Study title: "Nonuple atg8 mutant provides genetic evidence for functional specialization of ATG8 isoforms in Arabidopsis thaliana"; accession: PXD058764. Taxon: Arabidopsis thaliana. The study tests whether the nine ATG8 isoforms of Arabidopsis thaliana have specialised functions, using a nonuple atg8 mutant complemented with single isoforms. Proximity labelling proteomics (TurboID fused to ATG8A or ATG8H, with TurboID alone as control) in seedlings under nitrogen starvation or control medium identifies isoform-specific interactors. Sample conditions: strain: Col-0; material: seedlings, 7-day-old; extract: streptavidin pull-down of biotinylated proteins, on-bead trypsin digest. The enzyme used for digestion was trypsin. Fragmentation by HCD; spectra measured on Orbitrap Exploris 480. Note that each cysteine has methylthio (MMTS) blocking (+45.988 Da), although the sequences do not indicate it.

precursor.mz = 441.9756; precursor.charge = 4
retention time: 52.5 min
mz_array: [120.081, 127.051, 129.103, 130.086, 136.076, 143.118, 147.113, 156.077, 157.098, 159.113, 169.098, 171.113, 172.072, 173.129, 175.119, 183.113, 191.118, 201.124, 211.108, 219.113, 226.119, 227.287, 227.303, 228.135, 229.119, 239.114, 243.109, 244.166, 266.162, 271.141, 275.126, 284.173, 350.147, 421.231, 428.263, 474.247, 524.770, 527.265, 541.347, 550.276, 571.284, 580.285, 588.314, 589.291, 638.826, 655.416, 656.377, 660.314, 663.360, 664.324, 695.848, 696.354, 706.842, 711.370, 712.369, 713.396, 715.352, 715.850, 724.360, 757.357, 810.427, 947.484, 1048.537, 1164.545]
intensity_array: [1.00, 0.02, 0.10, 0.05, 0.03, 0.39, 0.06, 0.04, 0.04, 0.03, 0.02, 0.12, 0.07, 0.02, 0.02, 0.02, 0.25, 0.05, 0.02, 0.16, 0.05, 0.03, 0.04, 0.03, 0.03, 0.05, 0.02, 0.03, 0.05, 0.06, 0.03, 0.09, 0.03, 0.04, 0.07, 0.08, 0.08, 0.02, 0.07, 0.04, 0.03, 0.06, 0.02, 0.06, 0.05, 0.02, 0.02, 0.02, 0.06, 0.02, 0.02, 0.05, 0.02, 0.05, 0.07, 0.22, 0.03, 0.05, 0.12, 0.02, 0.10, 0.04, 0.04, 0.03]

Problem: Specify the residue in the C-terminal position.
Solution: The residue is lysine (K).

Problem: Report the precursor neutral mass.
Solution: M = (m/z − 1.00728) × 4 = 1763.873 Da.

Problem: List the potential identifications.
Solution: FAVGNVETHFIEHHK (prob. 0.99)

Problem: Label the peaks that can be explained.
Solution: 120.081 = immonium F | 143.118 = AV-CO internal | 191.118 = a2 | 219.113 = b2 | 724.360 = y12^2+ | 171.113 = AV internal | 810.427 = y6 | 129.103 = y1-H2O | 284.173 = y2 | 524.770 = y8^2+ | 474.247 = y7^2+ | 172.072 = GN internal | 147.113 = y1 | 589.291 = y9^2+ | 580.285 = y9-H2O^2+ | 271.141 = VGN internal | 663.360 = y5 | 239.114 = TH internal | 638.826 = y10^2+ | 201.124 = VE-CO internal | 130.086 = y1-NH3 | 715.850 = y12-NH3^2+ | 266.162 = y2-H2O | 947.484 = y7 | 550.276 = y4 | 157.098 = VG internal | 421.231 = y3 | 1048.537 = y8 | 715.352 = y12-H2O^2+ | 571.284 = b6-NH3 | 228.135 = AVG internal | 275.126 = HH internal | 229.119 = VE internal | 695.848 = y11^2+ | 211.108 = VE-H2O internal | 588.314 = b6 | 664.324 = b12-NH3^2+ | 527.265 = HFIE internal

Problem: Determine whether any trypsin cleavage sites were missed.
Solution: No site was missed.